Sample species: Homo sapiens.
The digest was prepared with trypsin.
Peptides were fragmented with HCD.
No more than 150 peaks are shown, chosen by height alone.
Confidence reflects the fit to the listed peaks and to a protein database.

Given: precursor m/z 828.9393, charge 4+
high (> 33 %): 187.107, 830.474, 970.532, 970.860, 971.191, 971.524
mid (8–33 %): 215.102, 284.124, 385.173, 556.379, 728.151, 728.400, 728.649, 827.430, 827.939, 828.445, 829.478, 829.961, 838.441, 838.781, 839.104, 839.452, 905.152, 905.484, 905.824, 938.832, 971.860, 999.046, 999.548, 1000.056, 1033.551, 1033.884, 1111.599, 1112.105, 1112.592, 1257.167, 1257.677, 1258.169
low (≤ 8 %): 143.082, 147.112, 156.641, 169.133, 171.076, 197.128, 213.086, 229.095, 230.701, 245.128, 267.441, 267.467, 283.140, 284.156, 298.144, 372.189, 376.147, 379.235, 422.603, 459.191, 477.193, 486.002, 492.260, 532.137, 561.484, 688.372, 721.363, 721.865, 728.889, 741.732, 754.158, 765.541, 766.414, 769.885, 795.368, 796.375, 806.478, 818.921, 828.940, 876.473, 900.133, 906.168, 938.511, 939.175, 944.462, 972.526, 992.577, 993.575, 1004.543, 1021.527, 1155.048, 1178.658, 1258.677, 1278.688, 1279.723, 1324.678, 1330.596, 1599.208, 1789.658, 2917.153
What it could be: {"DVSTPVSLPGHPQPFFYSLQSLRPSQVTVK selected as M+1": "60%"}
Neutral mass: 3311.728 Da (M+1 peak)
Explained peaks: 147.112: y1 | 187.107: a2 | 215.102: b2 | 284.124: b3-H2O | 385.173: b4-H2O | 838.441: y22+++ | 838.781: y22+++ 13C | 905.152: y24+++ | 905.484: y24+++ 13C | 905.824: y24+++ 13C2 | 970.532: y26+++ | 970.860: y26+++ 13C | 971.191: y26+++ 13C2 | 971.524: y26+++ 13C3 | 999.046: y17++ | 999.548: y17++ 13C | 1000.056: y17++ 13C2 | 1111.599: y19++ | 1112.105: y19++ 13C | 1257.167: y22++ | 1257.677: y22++ 13C | 1258.169: y22++ 13C2 | 1258.677: y22++ 13C3